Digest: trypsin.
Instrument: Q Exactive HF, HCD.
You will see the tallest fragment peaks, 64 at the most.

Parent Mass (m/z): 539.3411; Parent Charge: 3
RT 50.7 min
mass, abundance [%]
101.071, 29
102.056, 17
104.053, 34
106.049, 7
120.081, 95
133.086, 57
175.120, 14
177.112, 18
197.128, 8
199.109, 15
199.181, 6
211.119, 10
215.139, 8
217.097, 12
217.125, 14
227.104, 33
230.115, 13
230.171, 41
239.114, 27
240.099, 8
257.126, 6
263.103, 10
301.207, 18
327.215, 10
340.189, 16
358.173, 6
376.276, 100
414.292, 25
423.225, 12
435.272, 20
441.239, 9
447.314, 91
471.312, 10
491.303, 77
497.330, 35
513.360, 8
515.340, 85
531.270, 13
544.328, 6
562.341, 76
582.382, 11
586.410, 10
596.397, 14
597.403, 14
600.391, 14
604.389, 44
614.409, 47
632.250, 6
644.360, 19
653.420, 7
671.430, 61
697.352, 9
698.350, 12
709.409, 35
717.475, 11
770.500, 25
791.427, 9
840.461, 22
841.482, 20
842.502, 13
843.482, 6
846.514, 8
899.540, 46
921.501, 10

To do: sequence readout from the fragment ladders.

The precursor at m/z 539.3411 with charge 3+ has a neutral mass of 1615.001 Da.

y fragments, read from the C-terminus, starting with one water and one proton (19.018):
y1 376.276: +357.258 = K(+229.16)
y2 491.303: +115.027 = D
y3 604.389: +113.086 = L/I
y4 717.475: +113.086 = L/I
y5 846.514: +129.039 = E
Last y ion to whole peptide (MH+): 769.49 = a gap (residues unknown)

Reading from the N-terminal end, the b series starts at a proton (1.007):
b1 301.207: +300.200 = A with the terminal +229.16
b3 513.360: +212.153 = possibly L/I + V (order not shown)
b4 600.391: +87.031 = S
b5 671.430: +71.039 = A
b6 770.500: +99.070 = V
b7 899.540: +129.040 = E

So far the sequence reads (tmt)-A<212.153>SAVELLDK(tmt), with masses in place of the unread parts. Mass does not tell L from I, so L stands for either.

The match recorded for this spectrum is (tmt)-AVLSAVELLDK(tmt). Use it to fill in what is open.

Gap 212.153 -> VL (212.152)
Its calculated mass is 1614.996 Da, and the precursor gives 1615.001.

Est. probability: 98%
Labelled peaks:
  102.06 imm. E
  230.17 intact tag
  301.21 b1
  376.28 y1
  491.30 y2
  513.36 b3
  582.38 b4-H2O
  600.39 b4
  604.39 y3
  653.42 b5-H2O
  671.43 b5
  717.48 y4
  770.50 b6
  846.51 y5
  899.54 b7
Likely interfering peptide: (tmt)-ALTVPELTQQMFDAK(tmt) (4+), giving b2 414.29, y2 447.31, b3 515.34, y3 562.34, b4 614.41, y4 709.41